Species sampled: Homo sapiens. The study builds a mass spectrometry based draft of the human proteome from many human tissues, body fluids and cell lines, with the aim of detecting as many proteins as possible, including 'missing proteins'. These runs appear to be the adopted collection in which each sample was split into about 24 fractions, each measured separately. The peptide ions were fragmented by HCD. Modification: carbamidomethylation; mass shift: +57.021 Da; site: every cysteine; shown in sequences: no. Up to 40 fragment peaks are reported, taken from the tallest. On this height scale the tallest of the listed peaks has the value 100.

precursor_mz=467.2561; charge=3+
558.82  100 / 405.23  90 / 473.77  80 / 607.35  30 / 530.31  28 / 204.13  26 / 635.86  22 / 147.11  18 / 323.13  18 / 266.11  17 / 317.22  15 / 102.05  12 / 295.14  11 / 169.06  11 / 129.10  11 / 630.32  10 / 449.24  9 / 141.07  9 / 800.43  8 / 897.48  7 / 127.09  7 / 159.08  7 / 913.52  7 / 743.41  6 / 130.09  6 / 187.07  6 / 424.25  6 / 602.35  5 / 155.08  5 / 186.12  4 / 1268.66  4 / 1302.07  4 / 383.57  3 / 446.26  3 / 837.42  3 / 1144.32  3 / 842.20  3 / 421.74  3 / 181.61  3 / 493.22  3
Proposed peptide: EGPGLSRTGVELGK [99%]
Modified residues: none | Monoisotopic mass: 1398.7467 Da | Cleavages seen: 10 of 13 | Organism: Homo sapiens | Residues the ladder does not order: S6-T8, G9-V10
Peak identities: 102.05 a1; 127.09 internal GP-CO; 129.10 y1-H2O; 130.09 y1-NH3; 147.11 y1; 155.08 internal GP; 159.08 a2; 169.06 b2-H2O; 186.12 y2-H2O; 187.07 b2; 204.13 y2; 266.11 b3-H2O; 317.22 y3; 323.13 b4-H2O; 405.23 y12+++; 421.74 y8-NH3++; 446.26 y4; 473.77 y9++; 530.31 y10++; 558.82 y11++; 602.35 y6; 607.35 y12++; 635.86 y13++; 837.42 b9-H2O